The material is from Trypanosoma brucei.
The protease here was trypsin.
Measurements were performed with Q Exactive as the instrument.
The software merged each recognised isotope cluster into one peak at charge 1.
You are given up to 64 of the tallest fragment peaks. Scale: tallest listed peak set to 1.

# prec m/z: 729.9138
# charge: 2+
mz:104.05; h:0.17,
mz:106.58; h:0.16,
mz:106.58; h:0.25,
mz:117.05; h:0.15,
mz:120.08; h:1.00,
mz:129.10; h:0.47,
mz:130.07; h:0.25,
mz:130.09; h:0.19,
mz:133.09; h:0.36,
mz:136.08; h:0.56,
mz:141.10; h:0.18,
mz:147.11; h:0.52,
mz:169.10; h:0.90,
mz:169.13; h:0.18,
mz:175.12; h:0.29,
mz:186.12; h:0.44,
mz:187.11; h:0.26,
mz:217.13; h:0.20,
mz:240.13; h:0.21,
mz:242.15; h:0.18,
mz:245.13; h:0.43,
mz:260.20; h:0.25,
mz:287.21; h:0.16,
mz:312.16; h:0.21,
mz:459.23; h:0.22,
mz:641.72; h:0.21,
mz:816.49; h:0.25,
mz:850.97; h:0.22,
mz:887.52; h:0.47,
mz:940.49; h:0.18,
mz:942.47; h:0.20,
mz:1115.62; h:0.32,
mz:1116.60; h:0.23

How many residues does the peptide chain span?
14 residues.

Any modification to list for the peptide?
Negative.

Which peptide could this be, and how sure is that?
FPVDLAVALSDAIK
Certainty: 99%

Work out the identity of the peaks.
Imm-F = 120.08 | y(1)-18 = 129.10 | y(1)-17 = 130.09 | y(1) = 147.11 | a(2) = 217.13 | int(AVA) = 242.15 | b(2) = 245.13 | y(2) = 260.20 | int(PVD) = 312.16 | b(4) = 459.23 | y(9) = 887.52 | y(11) = 1115.62

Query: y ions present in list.
y1, y2, y9 and y11.